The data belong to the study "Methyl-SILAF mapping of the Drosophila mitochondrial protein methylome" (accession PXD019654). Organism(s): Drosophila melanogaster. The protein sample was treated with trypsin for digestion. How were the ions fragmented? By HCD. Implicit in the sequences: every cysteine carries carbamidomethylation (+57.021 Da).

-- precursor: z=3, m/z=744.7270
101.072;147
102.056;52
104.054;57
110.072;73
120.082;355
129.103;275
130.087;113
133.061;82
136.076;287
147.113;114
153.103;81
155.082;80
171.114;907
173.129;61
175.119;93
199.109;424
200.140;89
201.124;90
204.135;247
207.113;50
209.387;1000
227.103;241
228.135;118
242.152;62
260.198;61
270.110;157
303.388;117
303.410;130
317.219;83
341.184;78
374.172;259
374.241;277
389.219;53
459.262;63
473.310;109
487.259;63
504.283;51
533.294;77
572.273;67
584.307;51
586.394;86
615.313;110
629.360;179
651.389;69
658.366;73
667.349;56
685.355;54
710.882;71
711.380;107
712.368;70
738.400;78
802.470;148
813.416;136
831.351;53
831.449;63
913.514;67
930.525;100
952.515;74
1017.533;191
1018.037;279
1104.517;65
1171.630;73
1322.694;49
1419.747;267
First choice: TPPEFLQPGDVVQSEIVGLGK with a sodium ion in place of a proton (+21.982 Da); the site is not settled (0.90)
Protein match: GH23390p (Dmel\CG6028, Q95SI7) | Location: 265-285 | Precursor neutral mass: 2231.159 Da
Fragment ions: 101.072 = imm Q; 102.056 = imm E; 120.082 = imm F; 129.103 = y1-H2O; 130.087 = y1-NH3; 147.113 = y1; 155.082 = internal-PG; 171.114 = a2; 199.109 = b2; 200.140 = internal-VQ-CO; 204.135 = y2; 227.103 = internal-PE; 228.135 = internal-VQ; 242.152 = internal-LQ; 317.219 = y3; 374.172 = internal-PEF; 374.241 = y4; 389.219 = internal-FLQ; 473.310 = y5; 487.259 = internal-PEFL; 572.273 = b5; 584.307 = internal-PPEFL; 586.394 = y6; 615.313 = internal-PEFLQ; 667.349 = b6-H2O; 685.355 = b6; 712.368 = internal-PPEFLQ; 802.470 = y8; 813.416 = b7; 930.525 = y9; 1017.533 = y19^2; 1018.037 = y19^2 iso1; 1322.694 = y13; 1419.747 = y14